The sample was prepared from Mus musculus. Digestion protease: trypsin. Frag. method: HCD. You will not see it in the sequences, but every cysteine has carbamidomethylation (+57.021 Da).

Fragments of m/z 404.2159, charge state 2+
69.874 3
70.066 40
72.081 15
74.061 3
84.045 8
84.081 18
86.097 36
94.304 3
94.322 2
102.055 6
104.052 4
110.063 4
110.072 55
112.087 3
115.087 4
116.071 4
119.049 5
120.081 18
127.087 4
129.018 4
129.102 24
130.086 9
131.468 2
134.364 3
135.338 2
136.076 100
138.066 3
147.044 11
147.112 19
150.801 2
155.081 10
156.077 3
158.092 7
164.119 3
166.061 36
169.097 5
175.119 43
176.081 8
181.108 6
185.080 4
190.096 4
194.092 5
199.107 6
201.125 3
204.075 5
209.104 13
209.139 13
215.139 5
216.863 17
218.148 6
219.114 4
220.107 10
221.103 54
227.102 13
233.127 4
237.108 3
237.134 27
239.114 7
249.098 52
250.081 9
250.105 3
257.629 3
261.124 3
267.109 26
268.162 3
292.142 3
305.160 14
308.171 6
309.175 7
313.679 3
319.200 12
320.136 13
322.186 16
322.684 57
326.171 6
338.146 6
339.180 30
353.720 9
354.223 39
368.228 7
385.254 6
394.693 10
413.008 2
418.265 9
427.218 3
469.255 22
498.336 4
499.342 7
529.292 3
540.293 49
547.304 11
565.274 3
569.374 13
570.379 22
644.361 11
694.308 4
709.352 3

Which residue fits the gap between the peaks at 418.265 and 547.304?
gap=129.039; residue=glutamate (E); residue mass=129.043

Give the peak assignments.
70.066	imm. P
72.081	imm. V
74.061	imm. T
84.045	imm. E-18
84.081	imm. K-17
102.055	imm. E
129.102	y1-18
130.086	y1-17
136.076	imm. Y
147.112	y1
201.125	y2-17
218.148	y2
233.127	a2
261.124	b2
313.679	y6-18^2+
319.200	y3
322.684	y6^2+
326.171	PEV internal
418.265	y4
427.218	PEVT internal
529.292	y5-18
547.304	y5
644.361	y6

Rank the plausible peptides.
* YPEVTAK, 99%